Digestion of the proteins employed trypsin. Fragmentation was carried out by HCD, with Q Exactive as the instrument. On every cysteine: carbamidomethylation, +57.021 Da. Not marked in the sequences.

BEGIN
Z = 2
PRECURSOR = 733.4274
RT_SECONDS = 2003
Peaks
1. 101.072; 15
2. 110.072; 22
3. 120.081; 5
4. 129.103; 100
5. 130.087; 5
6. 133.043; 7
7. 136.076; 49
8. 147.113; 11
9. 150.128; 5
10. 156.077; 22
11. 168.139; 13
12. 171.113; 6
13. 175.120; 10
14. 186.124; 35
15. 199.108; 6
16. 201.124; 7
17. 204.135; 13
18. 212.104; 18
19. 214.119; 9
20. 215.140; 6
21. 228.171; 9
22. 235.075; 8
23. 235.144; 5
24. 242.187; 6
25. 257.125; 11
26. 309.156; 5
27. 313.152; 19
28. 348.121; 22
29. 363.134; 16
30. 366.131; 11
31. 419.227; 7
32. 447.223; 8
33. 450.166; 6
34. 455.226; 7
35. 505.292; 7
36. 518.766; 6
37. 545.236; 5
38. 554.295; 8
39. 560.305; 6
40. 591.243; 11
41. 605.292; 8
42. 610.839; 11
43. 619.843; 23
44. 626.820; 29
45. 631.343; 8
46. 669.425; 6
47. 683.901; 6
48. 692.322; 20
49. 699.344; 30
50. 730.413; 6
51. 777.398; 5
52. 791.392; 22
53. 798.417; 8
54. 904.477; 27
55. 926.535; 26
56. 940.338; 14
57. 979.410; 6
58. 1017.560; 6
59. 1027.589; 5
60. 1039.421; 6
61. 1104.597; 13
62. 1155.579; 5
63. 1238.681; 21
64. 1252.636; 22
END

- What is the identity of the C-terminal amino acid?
  K (lysine).

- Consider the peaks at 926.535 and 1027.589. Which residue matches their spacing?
  The residue matching the gap of 101.054 is threonine (T), residue mass 101.048.

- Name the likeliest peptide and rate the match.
  VKPNTPVVAIGADGK
Reliability: 0.99

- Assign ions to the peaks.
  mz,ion
129.10,y1-H2O
130.09,y1-NH3
147.11,y1
186.12,y2-H2O
204.14,y2
228.17,b2
447.22,y5
505.29,y11-H2O²⁺
560.31,y6
610.84,y13-H2O²⁺
619.84,y13²⁺
631.34,y7
730.41,y8
926.54,y10
1027.59,y11
1238.68,y13